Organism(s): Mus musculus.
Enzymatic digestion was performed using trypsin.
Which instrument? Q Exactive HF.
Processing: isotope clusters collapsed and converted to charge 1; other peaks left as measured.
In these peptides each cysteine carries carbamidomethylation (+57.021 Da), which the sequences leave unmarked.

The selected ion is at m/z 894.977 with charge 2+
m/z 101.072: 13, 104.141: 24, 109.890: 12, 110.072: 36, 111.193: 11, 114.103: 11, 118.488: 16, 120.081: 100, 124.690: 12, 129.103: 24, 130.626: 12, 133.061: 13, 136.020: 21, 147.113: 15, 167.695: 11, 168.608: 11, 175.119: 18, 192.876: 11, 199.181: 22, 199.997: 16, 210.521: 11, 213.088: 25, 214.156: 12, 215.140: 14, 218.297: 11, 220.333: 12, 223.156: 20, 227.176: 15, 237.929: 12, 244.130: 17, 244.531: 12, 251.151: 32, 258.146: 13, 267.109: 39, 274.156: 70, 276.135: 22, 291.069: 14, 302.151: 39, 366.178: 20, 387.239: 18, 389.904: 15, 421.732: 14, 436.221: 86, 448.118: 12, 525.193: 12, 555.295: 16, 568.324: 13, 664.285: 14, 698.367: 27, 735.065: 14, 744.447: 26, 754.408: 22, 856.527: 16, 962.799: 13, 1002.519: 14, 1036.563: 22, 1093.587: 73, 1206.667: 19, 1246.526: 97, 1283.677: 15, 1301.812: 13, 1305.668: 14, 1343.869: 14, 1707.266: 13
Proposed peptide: [Gln->pyro-Glu]-QVAPGFIGPQLPSHVMK (90%)
Formula: C83H129N21O21S
Explained intensity: 33%
Bonds covered: 7 of 16
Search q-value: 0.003
Taxon: Mus musculus
Residues the ladder does not order: Q1-A3, P4-G5, P9-L11, P12-M16
Fragment ions:
ion	m/z
y1	147.113
y6	698.367
y9	1036.563
y10	1093.587
y11	1206.667
y14 2+	754.408
b5	436.221
y1-H2O	129.103
internal PGF	302.151
immonium Q	101.072
immonium H	110.072
immonium F	120.081